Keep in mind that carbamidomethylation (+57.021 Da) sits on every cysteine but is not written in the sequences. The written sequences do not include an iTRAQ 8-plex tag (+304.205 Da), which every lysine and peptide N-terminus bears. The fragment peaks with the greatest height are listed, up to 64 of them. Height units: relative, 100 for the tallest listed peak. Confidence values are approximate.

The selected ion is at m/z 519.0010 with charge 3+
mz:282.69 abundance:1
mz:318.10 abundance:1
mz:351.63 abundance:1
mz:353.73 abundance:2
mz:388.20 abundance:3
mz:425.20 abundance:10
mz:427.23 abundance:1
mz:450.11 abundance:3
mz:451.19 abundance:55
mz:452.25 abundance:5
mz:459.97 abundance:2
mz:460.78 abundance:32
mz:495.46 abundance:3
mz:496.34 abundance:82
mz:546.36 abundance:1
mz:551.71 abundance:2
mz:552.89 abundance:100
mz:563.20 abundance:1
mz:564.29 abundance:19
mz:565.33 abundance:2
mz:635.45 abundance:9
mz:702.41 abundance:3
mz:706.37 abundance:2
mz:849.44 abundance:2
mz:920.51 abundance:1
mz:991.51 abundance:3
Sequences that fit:
1. LGNLFAALK | secure
PTMs: only the fixed ones | Monoisotopic mass: 1553.9755 Da | Intensity explained: 94% | Backbone bonds with an ion: 5 of 8 | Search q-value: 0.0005 | Taxon: Saccharomyces cerevisiae | Observed mass: 1553.981 Da | Order taken from the database: L1-L4
Annotated peaks: {"552.89": "b8++", "496.34": "b7++", "451.19": "y1", "460.78": "b6++", "564.29": "y2", "425.20": "b5++", "635.45": "y3", "452.25": "y1 M+1", "702.41": "b4", "991.51": "b7", "706.37": "y4", "565.33": "y2 M+1", "353.73": "y4++", "849.44": "b5", "920.51": "b6"}

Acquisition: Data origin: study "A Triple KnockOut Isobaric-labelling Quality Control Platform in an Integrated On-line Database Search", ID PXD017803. In terms of species, the sample is from Saccharomyces cerevisiae. Peptides were generated by digestion with trypsin. How were the ions fragmented? By CID. Low-resolution MS/MS; allow 0.5 m/z on fragment masses.